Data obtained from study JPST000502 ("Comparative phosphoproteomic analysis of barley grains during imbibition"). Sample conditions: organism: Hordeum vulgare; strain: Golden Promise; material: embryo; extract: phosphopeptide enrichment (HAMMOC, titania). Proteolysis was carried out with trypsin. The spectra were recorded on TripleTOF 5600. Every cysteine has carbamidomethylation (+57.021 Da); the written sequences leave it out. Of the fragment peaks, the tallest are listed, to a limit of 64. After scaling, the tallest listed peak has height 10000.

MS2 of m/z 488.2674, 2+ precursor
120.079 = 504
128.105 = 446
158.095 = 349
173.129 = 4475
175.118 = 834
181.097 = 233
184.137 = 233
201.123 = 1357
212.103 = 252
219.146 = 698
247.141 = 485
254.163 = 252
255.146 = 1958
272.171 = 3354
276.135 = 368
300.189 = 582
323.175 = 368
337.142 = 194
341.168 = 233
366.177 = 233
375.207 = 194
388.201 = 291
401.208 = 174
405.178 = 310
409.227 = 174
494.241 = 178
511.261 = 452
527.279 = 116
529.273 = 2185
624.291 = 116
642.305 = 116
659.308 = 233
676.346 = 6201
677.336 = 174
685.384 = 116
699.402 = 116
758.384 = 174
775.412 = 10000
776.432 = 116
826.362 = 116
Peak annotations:
mz,ion
175.118,y1 +R
272.171,y2 +P
401.208,y3 +E
529.273,y4 +Q
676.346,y5 +F
775.412,y6 +V
388.201,y6++
201.123,b2 +SI
300.189,b3 +V
158.095,y1-NH3
255.146,y2-NH3
511.261,y4-H2O
659.308,y5-NH3
758.384,y6-NH3
173.129,a2
247.141,internal VF
276.135,internal FQ
405.178,internal FQE
120.079,F immonium
Peptide call: SIVFQEPR
Conf.: 99%
Could also be: none in contention
Mods: none
Elemental formula: C44H70N12O13
Calculated monoisotopic mass: 974.5185 Da
Explained intensity: 88%
Bond coverage: 6 of 7
Measured neutral mass: 974.520 Da